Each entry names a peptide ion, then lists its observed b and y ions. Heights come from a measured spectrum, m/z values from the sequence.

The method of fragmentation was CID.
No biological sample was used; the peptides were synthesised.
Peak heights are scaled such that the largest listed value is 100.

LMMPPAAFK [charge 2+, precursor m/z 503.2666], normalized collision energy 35
* m/z:147.113; int:2; assignment:y1
* m/z:245.132; int:45; assignment:b2
* m/z:267.158; int:3; assignment:y5++
* m/z:294.181; int:3; assignment:y2
* m/z:365.218; int:1; assignment:y3
* m/z:376.172; int:24; assignment:b3
* m/z:381.204; int:31; assignment:y7++
* m/z:473.225; int:15; assignment:b4
* m/z:533.308; int:2; assignment:y5
* m/z:570.278; int:2; assignment:b5
* m/z:630.361; int:67; assignment:y6
* m/z:641.315; int:6; assignment:b6
* m/z:712.352; int:8; assignment:b7
* m/z:761.401; int:100; assignment:y7
* m/z:859.420; int:8; assignment:b8
* m/z:892.442; int:2; assignment:y8

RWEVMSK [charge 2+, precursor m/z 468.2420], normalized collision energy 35
* m/z:147.113; int:16; assignment:y1
* m/z:232.631; int:1; assignment:y4++
* m/z:234.145; int:39; assignment:y2
* m/z:286.153; int:4; assignment:b4++
* m/z:297.152; int:1; assignment:y5++
* m/z:343.188; int:8; assignment:b2
* m/z:365.185; int:17; assignment:y3
* m/z:390.191; int:30; assignment:y6++
* m/z:395.189; int:13; assignment:b6++
* m/z:464.254; int:1; assignment:y4
* m/z:472.230; int:8; assignment:b3
* m/z:571.299; int:44; assignment:b4
* m/z:593.296; int:7; assignment:y5
* m/z:702.339; int:100; assignment:b5
* m/z:779.376; int:16; assignment:y6
* m/z:789.371; int:76; assignment:b6

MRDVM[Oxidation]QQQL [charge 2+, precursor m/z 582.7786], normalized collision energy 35
* m/z:260.160; int:5; assignment:y2
* m/z:288.149; int:5; assignment:b2
* m/z:325.143; int:1; assignment:b5++
* m/z:388.219; int:3; assignment:y3
* m/z:389.173; int:2; assignment:b6++
* m/z:403.176; int:1; assignment:b3
* m/z:453.202; int:11; assignment:b7++
* m/z:502.244; int:8; assignment:b4
* m/z:516.278; int:5; assignment:y4
* m/z:517.231; int:100; assignment:b8++
* m/z:517.258; int:100; assignment:y8++
* m/z:649.280; int:15; assignment:b5
* m/z:663.313; int:5; assignment:y5
* m/z:762.381; int:1; assignment:y6
* m/z:777.338; int:13; assignment:b6
* m/z:877.408; int:4; assignment:y7
* m/z:905.397; int:22; assignment:b7
* m/z:1033.455; int:1; assignment:b8
* m/z:1033.510; int:1; assignment:y8

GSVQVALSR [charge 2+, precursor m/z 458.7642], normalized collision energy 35
* m/z:145.061; int:1; assignment:b2
* m/z:175.119; int:7; assignment:y1
* m/z:244.129; int:12; assignment:b3
* m/z:262.151; int:55; assignment:y2
* m/z:273.174; int:1; assignment:y5++
* m/z:337.203; int:19; assignment:y6++
* m/z:372.188; int:23; assignment:b4
* m/z:375.235; int:48; assignment:y3
* m/z:386.737; int:43; assignment:y7++
* m/z:430.253; int:3; assignment:y8++
* m/z:446.272; int:100; assignment:y4
* m/z:471.256; int:35; assignment:b5
* m/z:542.293; int:31; assignment:b6
* m/z:545.341; int:58; assignment:y5
* m/z:655.377; int:41; assignment:b7
* m/z:673.399; int:48; assignment:y6
* m/z:742.409; int:11; assignment:b8
* m/z:772.468; int:3; assignment:y7

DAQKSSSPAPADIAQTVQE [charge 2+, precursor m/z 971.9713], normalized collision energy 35
* m/z:276.119; int:5; assignment:y2
* m/z:315.130; int:4; assignment:b3
* m/z:375.187; int:6; assignment:y3
* m/z:443.225; int:7; assignment:b4
* m/z:476.235; int:11; assignment:y4
* m/z:485.235; int:2; assignment:b10++
* m/z:530.257; int:8; assignment:b5
* m/z:578.267; int:1; assignment:b12++
* m/z:604.294; int:15; assignment:y5
* m/z:617.289; int:23; assignment:b6
* m/z:670.328; int:10; assignment:b14++
* m/z:675.331; int:20; assignment:y6
* m/z:704.321; int:44; assignment:b7
* m/z:734.357; int:5; assignment:b15++
* m/z:784.881; int:13; assignment:b16++
* m/z:788.415; int:13; assignment:y7
* m/z:801.374; int:8; assignment:b8
* m/z:814.910; int:9; assignment:y16++
* m/z:834.415; int:27; assignment:b17++
* m/z:872.411; int:72; assignment:b9
* m/z:878.939; int:17; assignment:y17++
* m/z:898.445; int:100; assignment:b18++
* m/z:903.442; int:13; assignment:y8
* m/z:914.458; int:51; assignment:y18++
* m/z:974.479; int:1; assignment:y9
* m/z:1040.501; int:19; assignment:b11
* m/z:1071.532; int:98; assignment:y10
* m/z:1142.569; int:5; assignment:y11
* m/z:1155.528; int:16; assignment:b12
* m/z:1239.622; int:86; assignment:y12
* m/z:1268.612; int:36; assignment:b13
* m/z:1326.654; int:33; assignment:y13
* m/z:1339.649; int:24; assignment:b14
* m/z:1413.686; int:8; assignment:y14
* m/z:1467.707; int:24; assignment:b15
* m/z:1500.718; int:14; assignment:y15
* m/z:1568.755; int:12; assignment:b16
* m/z:1628.813; int:3; assignment:y16
* m/z:1667.823; int:41; assignment:b17
* m/z:1827.908; int:1; assignment:y18

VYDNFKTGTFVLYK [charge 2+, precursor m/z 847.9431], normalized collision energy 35
* m/z:263.139; int:3; assignment:b2
* m/z:310.176; int:18; assignment:y2
* m/z:378.166; int:6; assignment:b3
* m/z:414.237; int:1; assignment:y7++
* m/z:423.260; int:22; assignment:y3
* m/z:463.224; int:1; assignment:b8++
* m/z:492.209; int:6; assignment:b4
* m/z:522.329; int:9; assignment:y4
* m/z:528.808; int:4; assignment:y9++
* m/z:587.282; int:2; assignment:b10++
* m/z:602.342; int:4; assignment:y10++
* m/z:636.817; int:3; assignment:b11++
* m/z:639.277; int:32; assignment:b5
* m/z:659.364; int:52; assignment:y11++
* m/z:669.397; int:10; assignment:y5
* m/z:716.877; int:73; assignment:y12++
* m/z:767.372; int:11; assignment:b6
* m/z:770.445; int:9; assignment:y6
* m/z:798.409; int:39; assignment:y13++
* m/z:827.466; int:46; assignment:y7
* m/z:868.420; int:13; assignment:b7
* m/z:925.441; int:4; assignment:b8
* m/z:928.514; int:100; assignment:y8
* m/z:1026.489; int:6; assignment:b9
* m/z:1056.609; int:65; assignment:y9
* m/z:1173.557; int:7; assignment:b10
* m/z:1203.677; int:21; assignment:y10
* m/z:1272.626; int:19; assignment:b11
* m/z:1317.720; int:6; assignment:y11
* m/z:1385.710; int:24; assignment:b12
* m/z:1432.747; int:11; assignment:y12
* m/z:1548.773; int:10; assignment:b13